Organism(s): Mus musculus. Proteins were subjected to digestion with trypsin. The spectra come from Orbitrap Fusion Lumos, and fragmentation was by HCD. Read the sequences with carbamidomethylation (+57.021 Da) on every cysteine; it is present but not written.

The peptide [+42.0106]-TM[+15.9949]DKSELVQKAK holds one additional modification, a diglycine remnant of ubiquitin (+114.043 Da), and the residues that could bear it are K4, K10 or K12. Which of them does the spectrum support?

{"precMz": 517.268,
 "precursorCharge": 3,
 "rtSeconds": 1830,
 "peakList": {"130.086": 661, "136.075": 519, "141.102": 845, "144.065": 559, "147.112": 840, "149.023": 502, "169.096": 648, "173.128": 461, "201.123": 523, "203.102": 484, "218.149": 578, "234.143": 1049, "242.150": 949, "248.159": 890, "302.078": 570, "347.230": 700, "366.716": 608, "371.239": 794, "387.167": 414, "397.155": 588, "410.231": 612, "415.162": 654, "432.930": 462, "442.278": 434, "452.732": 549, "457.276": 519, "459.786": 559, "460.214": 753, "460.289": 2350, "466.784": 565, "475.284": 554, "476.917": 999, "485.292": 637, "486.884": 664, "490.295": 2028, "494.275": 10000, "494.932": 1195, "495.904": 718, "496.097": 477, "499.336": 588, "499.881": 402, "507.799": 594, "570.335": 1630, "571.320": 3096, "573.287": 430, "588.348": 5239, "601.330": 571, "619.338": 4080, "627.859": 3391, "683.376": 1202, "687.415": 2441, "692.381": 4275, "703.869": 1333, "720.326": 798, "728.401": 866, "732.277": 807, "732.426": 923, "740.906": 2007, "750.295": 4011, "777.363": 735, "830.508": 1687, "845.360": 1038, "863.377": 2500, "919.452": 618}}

Looking at y1 at 147.112 and y2 at 218.149, the match is with K10, not with K12. Modification at K10 explains y4 at 588.348, b6 at 750.295 and b7 at 863.377; modification at K4 does not. The modification is on K10: [+42.0106]-TM[+15.9949]DKSELVQK[+114.0429]AK.

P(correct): 99%
Ion assignments: 147.112 (y1), 218.149 (y2), 460.289 (y3), 588.348 (y4), 687.415 (y5), 703.869 (y11++), 144.065 (b1), 750.295 (b6), 863.377 (b7), 130.086 (y1-NH3), 201.123 (y2-NH3), 442.278 (y3-H2O), 570.335 (y4-H2O), 571.320 (y4-NH3), 732.277 (b6-H2O), 845.360 (b7-H2O)